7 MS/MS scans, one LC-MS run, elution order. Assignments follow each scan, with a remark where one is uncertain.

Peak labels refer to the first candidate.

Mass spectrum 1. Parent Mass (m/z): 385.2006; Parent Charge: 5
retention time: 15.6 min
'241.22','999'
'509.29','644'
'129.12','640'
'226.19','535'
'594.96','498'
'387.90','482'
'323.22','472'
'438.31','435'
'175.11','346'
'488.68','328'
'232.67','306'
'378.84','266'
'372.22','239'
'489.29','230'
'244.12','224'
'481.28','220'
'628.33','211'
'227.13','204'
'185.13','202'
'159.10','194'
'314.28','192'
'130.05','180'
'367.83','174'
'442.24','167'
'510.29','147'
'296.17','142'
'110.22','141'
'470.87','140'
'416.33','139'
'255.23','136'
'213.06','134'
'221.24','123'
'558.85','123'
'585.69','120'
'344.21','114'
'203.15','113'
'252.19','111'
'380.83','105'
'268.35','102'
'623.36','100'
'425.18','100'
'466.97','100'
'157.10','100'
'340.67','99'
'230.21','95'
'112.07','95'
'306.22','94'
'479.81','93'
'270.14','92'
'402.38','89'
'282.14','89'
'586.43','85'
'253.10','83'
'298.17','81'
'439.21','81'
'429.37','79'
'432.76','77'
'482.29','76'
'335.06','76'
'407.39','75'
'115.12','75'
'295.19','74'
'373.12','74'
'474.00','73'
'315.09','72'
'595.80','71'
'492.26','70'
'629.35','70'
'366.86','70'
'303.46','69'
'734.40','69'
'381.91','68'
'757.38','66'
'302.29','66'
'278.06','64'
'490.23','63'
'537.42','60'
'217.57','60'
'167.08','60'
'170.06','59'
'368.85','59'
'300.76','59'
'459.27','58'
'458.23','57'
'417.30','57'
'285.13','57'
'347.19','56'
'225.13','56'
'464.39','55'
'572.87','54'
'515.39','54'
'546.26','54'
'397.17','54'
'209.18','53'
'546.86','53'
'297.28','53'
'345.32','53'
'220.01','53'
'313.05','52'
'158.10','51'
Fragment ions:
175.11 y1+
459.27 y3+
323.22 y4++
387.90 y5++
438.31 y6++
594.96 y9++
244.12 b2+
372.22 b3+
509.29 b4+
255.23 b4++
734.40 b6+
367.83 b6++
416.33 b7++
442.24 y3-NH3+
628.33 y4-NH3+
226.19 b2-H2O+
344.21 a3+
488.68 y7++ or b12+++
110.22 Imm-H
159.10 Imm-W
373.12 b3+ 13C
510.29 b4+ 13C
629.35 y4-NH3+ 13C
Proposed peptide: SRQHPKPDTTEWQRR (99%)

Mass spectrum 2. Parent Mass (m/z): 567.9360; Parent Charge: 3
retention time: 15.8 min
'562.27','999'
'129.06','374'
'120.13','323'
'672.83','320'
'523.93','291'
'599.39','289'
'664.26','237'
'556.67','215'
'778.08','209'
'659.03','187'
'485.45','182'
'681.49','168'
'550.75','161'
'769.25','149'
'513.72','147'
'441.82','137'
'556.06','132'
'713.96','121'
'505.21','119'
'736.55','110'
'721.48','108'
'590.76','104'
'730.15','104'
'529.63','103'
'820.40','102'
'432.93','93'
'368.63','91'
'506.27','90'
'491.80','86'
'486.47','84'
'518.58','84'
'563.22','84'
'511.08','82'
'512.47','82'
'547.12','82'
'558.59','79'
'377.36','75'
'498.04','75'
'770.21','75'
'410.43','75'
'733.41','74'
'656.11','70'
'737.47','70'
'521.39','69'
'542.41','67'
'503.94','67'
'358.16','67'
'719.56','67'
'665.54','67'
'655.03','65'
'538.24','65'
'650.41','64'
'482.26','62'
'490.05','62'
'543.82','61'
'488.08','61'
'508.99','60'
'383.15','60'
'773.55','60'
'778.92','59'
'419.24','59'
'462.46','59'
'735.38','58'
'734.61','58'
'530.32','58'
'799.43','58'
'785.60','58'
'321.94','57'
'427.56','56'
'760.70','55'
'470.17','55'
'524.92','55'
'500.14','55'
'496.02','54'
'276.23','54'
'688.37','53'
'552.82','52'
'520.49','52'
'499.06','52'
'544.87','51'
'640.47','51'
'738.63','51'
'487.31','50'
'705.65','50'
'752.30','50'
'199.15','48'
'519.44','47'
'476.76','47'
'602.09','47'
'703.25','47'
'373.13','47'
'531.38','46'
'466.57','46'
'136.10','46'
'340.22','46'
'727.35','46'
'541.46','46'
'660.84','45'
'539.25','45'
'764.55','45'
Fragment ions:
769.25 y7+
441.82 y8++
485.45 y9++
599.39 y11++
672.83 y12++
358.16 b4+
505.21 b5+
733.41 b7+
820.40 b8+
129.06 y1-H2O+
721.48 y13-H2O++
562.27 p-H2O+++
120.13 Imm-F
770.21 y7+ 13C
Proposed peptide: NGADFVESIVMPHSAQ (80%)

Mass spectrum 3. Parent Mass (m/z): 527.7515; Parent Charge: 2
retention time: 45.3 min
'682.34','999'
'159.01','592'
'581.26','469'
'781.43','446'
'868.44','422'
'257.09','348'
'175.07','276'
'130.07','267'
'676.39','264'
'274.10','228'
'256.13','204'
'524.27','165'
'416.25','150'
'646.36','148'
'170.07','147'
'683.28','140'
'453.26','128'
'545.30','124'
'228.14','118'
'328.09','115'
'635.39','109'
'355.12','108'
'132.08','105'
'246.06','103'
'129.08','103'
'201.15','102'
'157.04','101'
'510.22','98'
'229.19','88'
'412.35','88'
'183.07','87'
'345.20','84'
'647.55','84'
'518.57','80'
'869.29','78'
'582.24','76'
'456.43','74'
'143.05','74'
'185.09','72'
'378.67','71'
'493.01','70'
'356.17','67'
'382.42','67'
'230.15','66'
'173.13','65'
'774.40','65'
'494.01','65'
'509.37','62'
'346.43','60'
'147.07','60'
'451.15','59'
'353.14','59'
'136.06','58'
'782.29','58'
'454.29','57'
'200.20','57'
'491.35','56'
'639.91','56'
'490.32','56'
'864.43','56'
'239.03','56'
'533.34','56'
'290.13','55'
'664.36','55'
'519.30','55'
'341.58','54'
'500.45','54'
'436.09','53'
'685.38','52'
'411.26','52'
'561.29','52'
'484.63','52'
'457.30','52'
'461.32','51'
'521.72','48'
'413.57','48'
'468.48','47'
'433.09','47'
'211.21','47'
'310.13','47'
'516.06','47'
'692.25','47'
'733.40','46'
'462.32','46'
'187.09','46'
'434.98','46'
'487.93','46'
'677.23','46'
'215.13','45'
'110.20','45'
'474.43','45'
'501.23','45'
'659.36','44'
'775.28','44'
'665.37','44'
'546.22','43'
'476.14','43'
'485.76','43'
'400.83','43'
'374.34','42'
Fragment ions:
175.07 y1+
290.13 y2+
453.26 y3+
524.27 y4+
581.26 y5+
682.34 y6+
781.43 y7+
868.44 y8+
274.10 b2+
157.04 y1-H2O+
664.36 y6-H2O+
256.13 b2-H2O+
355.12 b3-H2O+
246.06 a2+
345.20 a3+
518.57 p-H2O++
136.06 Imm-Y
582.24 y5+ 13C
683.28 y6+ 13C
782.29 y7+ 13C
869.29 y8+ 13C
Proposed peptide: WSVTGAYDR (99%)

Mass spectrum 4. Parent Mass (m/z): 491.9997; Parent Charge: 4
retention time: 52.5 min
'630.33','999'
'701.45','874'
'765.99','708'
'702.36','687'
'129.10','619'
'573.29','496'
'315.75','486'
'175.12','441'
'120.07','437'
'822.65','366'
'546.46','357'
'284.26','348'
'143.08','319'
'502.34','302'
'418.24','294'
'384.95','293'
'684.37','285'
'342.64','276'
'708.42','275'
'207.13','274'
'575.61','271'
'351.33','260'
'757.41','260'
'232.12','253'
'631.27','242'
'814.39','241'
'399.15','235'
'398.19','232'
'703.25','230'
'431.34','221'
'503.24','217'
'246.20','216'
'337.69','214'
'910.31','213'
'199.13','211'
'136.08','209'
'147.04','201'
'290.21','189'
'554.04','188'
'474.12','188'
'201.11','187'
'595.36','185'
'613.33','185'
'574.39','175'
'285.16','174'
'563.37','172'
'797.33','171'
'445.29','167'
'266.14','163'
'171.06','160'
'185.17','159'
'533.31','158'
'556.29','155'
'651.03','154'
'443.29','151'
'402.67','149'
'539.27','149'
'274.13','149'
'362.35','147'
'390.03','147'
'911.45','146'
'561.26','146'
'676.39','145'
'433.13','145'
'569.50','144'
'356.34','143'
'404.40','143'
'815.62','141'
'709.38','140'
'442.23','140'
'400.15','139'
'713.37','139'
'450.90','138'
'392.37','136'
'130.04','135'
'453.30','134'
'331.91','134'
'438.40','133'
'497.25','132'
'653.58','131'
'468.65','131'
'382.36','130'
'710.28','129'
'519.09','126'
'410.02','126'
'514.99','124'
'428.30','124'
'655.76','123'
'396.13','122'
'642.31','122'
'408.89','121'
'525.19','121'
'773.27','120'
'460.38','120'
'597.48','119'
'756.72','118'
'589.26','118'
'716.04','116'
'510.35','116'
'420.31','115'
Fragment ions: -
Proposed peptide: no peptide assigned

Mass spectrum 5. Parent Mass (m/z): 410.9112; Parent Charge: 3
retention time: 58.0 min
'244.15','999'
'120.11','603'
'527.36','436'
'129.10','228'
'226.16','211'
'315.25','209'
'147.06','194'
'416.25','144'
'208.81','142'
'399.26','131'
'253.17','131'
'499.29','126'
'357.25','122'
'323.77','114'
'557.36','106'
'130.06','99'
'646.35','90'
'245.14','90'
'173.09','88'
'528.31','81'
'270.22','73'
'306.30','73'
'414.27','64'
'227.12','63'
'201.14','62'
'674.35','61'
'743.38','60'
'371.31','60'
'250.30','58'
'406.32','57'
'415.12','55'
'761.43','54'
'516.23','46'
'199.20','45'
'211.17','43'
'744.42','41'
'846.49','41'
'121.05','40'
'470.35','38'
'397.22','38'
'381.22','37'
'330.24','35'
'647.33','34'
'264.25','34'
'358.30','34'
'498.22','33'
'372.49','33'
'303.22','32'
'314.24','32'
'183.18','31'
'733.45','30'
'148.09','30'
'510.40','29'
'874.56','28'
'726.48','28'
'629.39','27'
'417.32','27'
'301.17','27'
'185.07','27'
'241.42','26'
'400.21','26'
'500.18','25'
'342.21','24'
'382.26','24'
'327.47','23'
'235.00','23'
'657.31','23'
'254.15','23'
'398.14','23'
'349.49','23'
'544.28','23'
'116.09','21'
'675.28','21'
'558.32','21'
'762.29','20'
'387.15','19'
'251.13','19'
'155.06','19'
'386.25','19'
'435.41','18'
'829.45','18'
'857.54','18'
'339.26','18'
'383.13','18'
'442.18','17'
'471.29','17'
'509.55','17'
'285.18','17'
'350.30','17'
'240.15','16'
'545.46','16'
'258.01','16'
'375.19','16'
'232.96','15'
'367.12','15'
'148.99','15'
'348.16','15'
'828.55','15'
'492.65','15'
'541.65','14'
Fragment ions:
147.06 y1+
244.15 y2+
357.25 y3+
470.35 y4+
557.36 y5+
270.22 b2+
399.26 b3+
527.36 b4+
674.35 b5+
761.43 b6+
874.56 b7+
129.10 y1-H2O+
226.16 y2-H2O+
253.17 b2-NH3+
743.38 b6-H2O+
499.29 a4+
120.11 Imm-F
358.30 y3+ 13C
400.21 b3+ 13C
528.31 b4+ 13C
558.32 y5+ 13C
675.28 b5+ 13C
762.29 b6+ 13C
Proposed peptide: IREQFSLIPK (95%)

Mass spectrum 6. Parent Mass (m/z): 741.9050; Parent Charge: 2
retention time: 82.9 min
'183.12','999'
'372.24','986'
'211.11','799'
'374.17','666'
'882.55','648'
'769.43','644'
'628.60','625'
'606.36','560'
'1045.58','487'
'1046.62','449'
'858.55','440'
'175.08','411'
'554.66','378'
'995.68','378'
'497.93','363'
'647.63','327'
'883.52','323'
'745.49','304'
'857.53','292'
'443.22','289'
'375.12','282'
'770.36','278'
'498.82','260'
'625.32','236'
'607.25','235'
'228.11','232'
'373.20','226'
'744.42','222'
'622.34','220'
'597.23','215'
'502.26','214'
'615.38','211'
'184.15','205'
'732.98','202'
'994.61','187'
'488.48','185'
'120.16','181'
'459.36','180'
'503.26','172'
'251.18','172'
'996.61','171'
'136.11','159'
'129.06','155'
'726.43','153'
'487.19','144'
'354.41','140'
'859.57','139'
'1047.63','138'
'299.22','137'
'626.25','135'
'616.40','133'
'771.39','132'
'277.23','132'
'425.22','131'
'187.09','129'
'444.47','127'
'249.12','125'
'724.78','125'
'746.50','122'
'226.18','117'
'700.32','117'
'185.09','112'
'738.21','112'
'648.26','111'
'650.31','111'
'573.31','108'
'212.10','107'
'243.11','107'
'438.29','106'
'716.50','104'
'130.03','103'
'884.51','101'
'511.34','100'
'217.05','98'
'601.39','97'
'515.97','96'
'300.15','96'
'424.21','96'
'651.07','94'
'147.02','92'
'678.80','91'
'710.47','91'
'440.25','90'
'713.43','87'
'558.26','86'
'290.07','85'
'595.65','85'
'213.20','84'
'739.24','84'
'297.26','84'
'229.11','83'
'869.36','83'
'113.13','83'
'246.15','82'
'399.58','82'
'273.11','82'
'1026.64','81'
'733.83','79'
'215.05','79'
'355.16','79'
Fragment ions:
147.02 y1+
372.24 y4+
443.22 y5+
606.36 y6+
769.43 y7+
882.55 y8+
1045.58 y9+
628.60 y11++
129.06 b2+
228.11 b3+
438.29 b5+
601.39 b6+
355.16 y4-NH3+
297.26 a4+
732.98 p-H2O++
136.11 Imm-Y
373.20 y4+ 13C
607.25 y6+ 13C
770.36 y7+ 13C
883.52 y8+ 13C
Proposed peptide: AGVPLYLYYAPGAK (99%)

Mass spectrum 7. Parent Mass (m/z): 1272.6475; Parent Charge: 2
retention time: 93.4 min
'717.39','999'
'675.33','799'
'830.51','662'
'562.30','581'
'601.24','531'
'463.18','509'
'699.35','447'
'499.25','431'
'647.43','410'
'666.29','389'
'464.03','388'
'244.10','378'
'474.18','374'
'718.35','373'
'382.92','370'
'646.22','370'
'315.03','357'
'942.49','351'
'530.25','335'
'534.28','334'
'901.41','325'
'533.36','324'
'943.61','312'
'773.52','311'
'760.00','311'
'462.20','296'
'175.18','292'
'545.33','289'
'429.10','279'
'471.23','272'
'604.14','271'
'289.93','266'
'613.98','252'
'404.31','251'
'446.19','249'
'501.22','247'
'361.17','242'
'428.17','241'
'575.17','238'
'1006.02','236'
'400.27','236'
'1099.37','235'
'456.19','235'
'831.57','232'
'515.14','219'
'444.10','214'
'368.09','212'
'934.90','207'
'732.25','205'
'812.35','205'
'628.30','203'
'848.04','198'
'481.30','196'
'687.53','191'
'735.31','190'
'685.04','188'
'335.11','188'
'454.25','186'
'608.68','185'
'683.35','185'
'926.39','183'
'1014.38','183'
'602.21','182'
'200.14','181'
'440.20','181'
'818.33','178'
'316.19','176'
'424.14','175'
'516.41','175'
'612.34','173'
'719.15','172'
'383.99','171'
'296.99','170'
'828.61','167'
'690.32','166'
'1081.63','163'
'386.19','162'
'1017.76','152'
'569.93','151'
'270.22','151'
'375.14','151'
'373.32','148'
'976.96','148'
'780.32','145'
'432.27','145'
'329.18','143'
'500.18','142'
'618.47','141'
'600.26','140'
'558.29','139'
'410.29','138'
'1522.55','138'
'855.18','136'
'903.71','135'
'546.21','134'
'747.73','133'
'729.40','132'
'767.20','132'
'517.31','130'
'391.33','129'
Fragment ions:
175.18 y1+
335.11 y2+
463.18 y3+
562.30 y4+
675.33 y5+
942.49 y8+
244.10 b3+
428.17 b5+
499.25 b6+
646.22 b7+
717.39 b8+
830.51 b9+
446.19 y3-NH3+
410.29 b5-H2O+
481.30 b6-H2O+
628.30 b7-H2O+
699.35 b8-H2O+
812.35 b9-H2O+
329.18 a4+
400.27 a5+
471.23 a6+
500.18 b6+ 13C
718.35 b8+ 13C
831.57 b9+ 13C
Proposed peptide: AGDIAAFAITTPGGEETPAVLVQC[+57.0215]R (98%)

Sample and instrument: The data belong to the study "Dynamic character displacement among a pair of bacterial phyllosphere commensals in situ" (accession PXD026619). The study's record names Rhizobium sp. Leaf68 and Sphingomonas sp. Leaf257. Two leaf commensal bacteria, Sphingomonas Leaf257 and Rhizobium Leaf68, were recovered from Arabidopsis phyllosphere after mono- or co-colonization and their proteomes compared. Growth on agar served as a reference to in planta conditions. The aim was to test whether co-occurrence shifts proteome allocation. Digestion of the proteins employed trypsin. MS2 spectra: HCD, acquired on Orbitrap Fusion. The fragment scans are low resolution (about ±0.5 m/z).